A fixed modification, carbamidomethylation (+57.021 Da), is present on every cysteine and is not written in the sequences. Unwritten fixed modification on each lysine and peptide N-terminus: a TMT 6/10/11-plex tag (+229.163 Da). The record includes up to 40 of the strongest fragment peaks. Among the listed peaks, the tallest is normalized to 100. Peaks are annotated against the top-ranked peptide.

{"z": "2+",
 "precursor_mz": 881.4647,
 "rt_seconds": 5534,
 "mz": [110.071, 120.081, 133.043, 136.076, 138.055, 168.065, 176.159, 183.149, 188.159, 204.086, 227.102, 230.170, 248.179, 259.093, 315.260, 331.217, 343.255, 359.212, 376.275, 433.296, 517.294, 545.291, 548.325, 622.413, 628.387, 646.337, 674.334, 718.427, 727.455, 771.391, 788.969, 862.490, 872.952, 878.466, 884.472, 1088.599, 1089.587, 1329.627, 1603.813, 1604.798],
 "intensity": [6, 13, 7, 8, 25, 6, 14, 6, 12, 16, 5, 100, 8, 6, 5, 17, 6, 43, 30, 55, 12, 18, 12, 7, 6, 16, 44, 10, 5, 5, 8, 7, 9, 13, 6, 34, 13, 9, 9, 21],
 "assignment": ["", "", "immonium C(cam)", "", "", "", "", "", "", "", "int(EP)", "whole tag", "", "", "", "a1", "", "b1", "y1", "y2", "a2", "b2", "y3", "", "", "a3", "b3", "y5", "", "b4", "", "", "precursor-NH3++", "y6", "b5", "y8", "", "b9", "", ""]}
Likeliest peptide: EWEPICGIDGK
Confidence: 99%
Could also be: none in contention
Formula: C73[13C]8H126N16[15N]2O23S
Theoretical neutral mass: 1760.9173 Da
Error: -1.4 ppm
Intensity explained: 68%
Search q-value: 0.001
From protein: Double-headed protease inhibitor, submandibular gland (A0A3Q2H485)
Protein's organism: Equus caballus
Observed mass: 1760.915 Da
Residues whose order the peaks leave open: G7-I8

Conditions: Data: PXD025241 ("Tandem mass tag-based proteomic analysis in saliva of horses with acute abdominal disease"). The material is from Equus caballus. The study asks how the salivary proteome of horses changes with acute abdominal disease, to find possible biomarkers. Saliva from diseased horses and healthy horses was labelled with TMT 6-plex and run in multiplexed sets, each containing a pooled internal standard. Conditions of this sample: material: saliva; mixed conditions: acute abdominal disease and healthy horses with pooled internal standard. Protein digestion was performed with trypsin. These spectra were measured on Q Exactive Plus.